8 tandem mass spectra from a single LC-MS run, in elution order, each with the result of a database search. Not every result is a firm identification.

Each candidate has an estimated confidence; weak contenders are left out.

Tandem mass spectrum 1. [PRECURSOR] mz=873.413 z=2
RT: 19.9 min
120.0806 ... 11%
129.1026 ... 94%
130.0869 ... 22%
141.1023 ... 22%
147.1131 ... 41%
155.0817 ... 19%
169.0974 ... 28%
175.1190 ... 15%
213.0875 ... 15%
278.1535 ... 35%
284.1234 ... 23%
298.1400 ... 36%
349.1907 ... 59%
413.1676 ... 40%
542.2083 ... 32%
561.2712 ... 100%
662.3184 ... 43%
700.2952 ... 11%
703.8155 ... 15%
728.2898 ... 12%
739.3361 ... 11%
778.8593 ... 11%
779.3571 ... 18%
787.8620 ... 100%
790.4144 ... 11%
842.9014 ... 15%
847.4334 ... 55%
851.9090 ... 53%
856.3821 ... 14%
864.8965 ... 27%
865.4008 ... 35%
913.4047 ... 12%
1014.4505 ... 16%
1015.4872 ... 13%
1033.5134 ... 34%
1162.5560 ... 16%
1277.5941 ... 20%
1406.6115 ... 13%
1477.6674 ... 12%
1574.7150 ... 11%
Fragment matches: 147.1131: y1 +K; 278.1535: y2 +M; 349.1907: y3 +A; 561.2712: y5 +PD; 662.3184: y6 +T; 790.4144: y7 +K; 847.4334: y8 +G; 1033.5134: y9 +W; 1162.5560: y10 +E; 1277.5941: y11 +D; 703.8155: y12^2 +E; 1477.6674: y13 +A; 739.3361: y13^2; 1574.7150: y14 +P; 787.8620: y14^2; 129.1026: y1-H2O; 130.0869: y1-NH3; 778.8593: y14-H2O^2; 864.8965: p-NH3^2; 141.1023: PA-CO internal; 169.0974: PA internal; 213.0875: PD internal; 284.1234: PDA internal; 298.1400: PAE internal; 413.1676: PAED internal; 542.2083: PAEDE internal; 728.2898: PAEDEW internal; 779.3571: y14-H2O^2 13C; 865.4008: p-NH3^2 13C
Rank 1: (carb)-KPAEDEWGKTPDAMK (firm)

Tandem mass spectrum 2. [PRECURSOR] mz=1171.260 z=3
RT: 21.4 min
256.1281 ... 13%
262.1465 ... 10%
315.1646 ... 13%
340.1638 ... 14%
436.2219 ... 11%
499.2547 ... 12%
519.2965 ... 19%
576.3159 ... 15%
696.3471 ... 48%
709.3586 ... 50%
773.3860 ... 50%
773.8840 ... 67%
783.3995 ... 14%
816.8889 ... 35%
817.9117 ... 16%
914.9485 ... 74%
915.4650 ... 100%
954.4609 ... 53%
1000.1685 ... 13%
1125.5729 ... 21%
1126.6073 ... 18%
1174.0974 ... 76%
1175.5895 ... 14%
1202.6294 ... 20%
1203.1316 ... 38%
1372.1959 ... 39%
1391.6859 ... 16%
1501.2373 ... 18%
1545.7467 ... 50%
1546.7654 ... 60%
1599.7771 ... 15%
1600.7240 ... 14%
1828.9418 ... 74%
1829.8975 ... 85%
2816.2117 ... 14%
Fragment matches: 709.3586: y7; 954.4609: y10 +SSA; 1391.6859: y14; 696.3471: y14^2; 1545.7467: y16 +PG; 773.3860: y16^2; 816.8889: y17^2 +S; 1828.9418: y19 +PV; 914.9485: y19^2; 1125.5729: y23^2; 1174.0974: y24^2 +P; 1202.6294: y25^2 +G; 1372.1959: y28^2 +PNQ; 315.1646: b3 +NLS; 1546.7654: b33-H2O^2; 256.1281: PAS internal; 773.8840: y16^2 13C; 1203.1316: y25^2 13C
Rank 1: NLSPTPASPNQGPPPQVPVSPGPPKDSSAPGGPPER via the M+1 peak (good)

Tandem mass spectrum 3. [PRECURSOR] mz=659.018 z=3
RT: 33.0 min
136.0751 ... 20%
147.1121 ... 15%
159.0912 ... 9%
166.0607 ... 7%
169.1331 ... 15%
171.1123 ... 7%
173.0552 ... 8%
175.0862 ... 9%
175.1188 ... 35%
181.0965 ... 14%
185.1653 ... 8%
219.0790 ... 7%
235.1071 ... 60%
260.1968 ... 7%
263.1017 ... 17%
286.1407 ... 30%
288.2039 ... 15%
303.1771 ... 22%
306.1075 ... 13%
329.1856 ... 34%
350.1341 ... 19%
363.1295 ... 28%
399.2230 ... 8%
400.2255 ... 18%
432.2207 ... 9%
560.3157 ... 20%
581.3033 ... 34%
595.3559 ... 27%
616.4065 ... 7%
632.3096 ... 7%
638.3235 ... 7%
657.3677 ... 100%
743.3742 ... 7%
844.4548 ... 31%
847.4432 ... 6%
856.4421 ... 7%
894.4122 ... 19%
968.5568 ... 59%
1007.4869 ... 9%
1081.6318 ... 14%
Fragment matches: 175.1188: y1 +R; 303.1771: y2 +Q; 432.2207: y3 +E; 560.3157: y4 +K; 657.3677: y5 +P; 329.1856: y5^2; 968.5568: y8 +PTI; 1081.6318: y9 +L; 263.1017: b2 +DF; 350.1341: b3 +S; 894.4122: b8; 1007.4869: b9 +L; 235.1071: a2; 219.0790: SM internal
Rank 1: DFSMADKVLPTIPKEQR (firm)

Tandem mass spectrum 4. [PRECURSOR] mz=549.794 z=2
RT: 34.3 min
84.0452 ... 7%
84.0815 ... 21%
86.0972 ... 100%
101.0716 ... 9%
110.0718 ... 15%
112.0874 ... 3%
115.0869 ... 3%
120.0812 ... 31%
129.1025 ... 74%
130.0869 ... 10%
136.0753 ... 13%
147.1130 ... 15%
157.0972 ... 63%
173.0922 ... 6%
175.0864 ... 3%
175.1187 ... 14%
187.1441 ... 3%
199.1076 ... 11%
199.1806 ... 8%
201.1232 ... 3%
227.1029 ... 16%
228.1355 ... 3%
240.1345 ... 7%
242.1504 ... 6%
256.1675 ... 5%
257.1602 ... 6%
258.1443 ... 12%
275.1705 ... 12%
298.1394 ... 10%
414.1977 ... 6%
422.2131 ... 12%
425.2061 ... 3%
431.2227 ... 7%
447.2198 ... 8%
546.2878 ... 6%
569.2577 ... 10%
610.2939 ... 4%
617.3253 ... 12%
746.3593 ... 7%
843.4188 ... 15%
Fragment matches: 147.1130: y1 +K; 275.1705: y2 +Q; 447.2198: y4 +GD; 546.2878: y5 +V; 617.3253: y6 +A; 746.3593: y7 +E; 843.4188: y8 +P; 422.2131: y8^2; 157.0972: b1 +(carb)-L; 256.1675: b2 +V; 130.0869: y1-NH3; 257.1602: y2-H2O; 258.1443: y2-NH3; 129.1025: a1; 199.1076: PE-CO internal; 227.1029: PE internal; 228.1355: AVG internal; 298.1394: PEA internal; 569.2577: PEAVGD internal; 84.0452: imm E-H2O; 84.0815: imm K-NH3; 86.0972: imm L/I; 101.0716: imm Q
Rank 1: (carb)-LVPEAVGDQK (firm)

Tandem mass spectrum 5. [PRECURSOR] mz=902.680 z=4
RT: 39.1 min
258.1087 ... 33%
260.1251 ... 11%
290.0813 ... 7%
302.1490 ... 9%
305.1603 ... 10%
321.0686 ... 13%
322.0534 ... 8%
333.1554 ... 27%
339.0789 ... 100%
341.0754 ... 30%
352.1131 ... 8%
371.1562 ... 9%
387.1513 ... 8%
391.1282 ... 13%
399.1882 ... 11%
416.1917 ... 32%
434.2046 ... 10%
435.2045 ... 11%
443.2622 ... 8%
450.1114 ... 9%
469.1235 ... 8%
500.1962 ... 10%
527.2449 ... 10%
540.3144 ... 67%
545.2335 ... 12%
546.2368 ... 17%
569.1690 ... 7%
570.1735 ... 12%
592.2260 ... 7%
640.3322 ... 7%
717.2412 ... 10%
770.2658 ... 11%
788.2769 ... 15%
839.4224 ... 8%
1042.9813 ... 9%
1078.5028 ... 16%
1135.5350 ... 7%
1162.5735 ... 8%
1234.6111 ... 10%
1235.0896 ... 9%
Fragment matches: 443.2622: y4; 540.3144: y5 +P; 1042.9813: y18^2; 1078.5028: y19^2 +A
Rank 1: (carb)-AEQEPTAEQLAQIAAENEEDEHSVNYKPPAQK (tentative)

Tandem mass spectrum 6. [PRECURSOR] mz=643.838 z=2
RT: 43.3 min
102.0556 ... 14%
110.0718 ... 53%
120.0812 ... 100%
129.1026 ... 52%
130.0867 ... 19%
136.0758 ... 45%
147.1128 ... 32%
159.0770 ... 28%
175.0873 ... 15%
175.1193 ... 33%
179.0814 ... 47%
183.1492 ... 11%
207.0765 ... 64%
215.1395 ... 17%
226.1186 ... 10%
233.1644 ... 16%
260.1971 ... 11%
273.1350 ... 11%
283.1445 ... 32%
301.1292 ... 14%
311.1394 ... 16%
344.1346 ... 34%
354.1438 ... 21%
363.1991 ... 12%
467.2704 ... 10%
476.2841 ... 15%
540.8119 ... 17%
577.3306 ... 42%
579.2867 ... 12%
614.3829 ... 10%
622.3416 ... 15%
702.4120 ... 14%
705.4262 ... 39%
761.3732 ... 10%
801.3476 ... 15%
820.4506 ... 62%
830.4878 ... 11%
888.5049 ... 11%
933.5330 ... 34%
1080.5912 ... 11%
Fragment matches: 175.1193: y1 +R; 363.1991: y3 +TS; 476.2841: y4 +L; 577.3306: y5 +T; 705.4262: y6 +K; 820.4506: y7 +D; 933.5330: y8 +L; 467.2704: y8^2; 1080.5912: y9 +F; 540.8119: y9^2; 207.0765: b1 +(carb)-Y; 354.1438: b2 +F; 179.0814: a1; 215.1395: TL internal; 120.0812: imm F; 136.0758: imm Y
Rank 1: (carb)-YFLDKTLTSR (firm)

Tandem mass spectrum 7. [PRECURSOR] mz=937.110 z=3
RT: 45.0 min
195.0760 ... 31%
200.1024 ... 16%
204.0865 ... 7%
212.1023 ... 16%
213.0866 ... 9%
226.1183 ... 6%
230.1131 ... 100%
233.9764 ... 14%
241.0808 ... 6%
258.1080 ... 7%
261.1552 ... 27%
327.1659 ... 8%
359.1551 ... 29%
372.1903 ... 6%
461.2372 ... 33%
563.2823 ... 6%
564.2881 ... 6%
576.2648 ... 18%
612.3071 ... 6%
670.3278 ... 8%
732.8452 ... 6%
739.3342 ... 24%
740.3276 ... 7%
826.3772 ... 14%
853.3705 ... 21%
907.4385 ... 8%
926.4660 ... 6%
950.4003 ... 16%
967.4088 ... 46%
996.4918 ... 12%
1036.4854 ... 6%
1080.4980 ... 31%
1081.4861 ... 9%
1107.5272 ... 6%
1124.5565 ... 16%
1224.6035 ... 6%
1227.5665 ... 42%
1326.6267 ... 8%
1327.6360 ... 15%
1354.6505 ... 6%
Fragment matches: 261.1552: y2 +NK; 461.2372: y4 +AE; 576.2648: y5 +D; 739.3342: y6 +Y; 853.3705: y7 +N; 967.4088: y8 +N; 1080.4980: y9 +L; 1227.5665: y10 +F; 1326.6267: y11 +V; 230.1131: b2 +TQ; 359.1551: b3 +E; 1354.6505: b12; 372.1903: y3-H2O; 950.4003: y8-NH3; 212.1023: b2-H2O; 213.0866: b2-NH3; 732.8452: b13-H2O^2; 200.1024: AQ internal; 258.1080: QE internal; 327.1659: PTQ internal; 1327.6360: y11 13C
Rank 1: TQEPTQQHFSVAQVFLNNYDAENK via the M+1 peak (fair); alternatively TQEPTQQHFSVAQ(deam)VFLNNYDAENK (speculative)
The extra dalton could be deamidation or an isotope peak.

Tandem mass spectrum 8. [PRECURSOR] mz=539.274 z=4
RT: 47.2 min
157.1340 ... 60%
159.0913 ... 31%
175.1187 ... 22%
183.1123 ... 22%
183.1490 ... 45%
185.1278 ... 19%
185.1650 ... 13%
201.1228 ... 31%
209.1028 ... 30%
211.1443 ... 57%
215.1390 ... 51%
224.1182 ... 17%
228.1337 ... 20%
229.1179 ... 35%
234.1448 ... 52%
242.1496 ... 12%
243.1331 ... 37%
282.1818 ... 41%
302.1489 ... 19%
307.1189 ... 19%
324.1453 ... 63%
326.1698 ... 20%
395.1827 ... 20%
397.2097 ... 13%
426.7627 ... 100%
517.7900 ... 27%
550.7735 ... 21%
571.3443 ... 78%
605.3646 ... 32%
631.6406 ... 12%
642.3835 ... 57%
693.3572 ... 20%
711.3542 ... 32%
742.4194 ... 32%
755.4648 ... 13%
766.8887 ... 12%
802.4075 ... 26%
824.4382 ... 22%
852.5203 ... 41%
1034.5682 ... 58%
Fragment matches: 234.1448: y2 +SK; 605.3646: y6; 742.4194: y7 +H; 550.7735: y10^2 +DQD; 693.3572: y13^2 +TAL; 766.8887: y14^2 +F; 802.4075: y15^2 +A; 228.1337: b2 +(carb)-AI; 159.0913: imm W
Rank 1: (carb)-AIWHAFTALDQDHSGKVSK (good)

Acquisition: Source organism: Homo sapiens. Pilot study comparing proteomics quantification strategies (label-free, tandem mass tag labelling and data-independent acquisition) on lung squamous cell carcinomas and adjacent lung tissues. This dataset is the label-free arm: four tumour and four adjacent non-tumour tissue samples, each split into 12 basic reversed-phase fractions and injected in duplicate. The sample: material: lung tissue; clinical group: lung squamous cell carcinoma tumor; method: label-free LC-MS/MS, Q Exactive, basic reversed-phase fractionation; fraction: bRPLC fraction 02. The protease here was trypsin. Tandem mass spectra were obtained by HCD.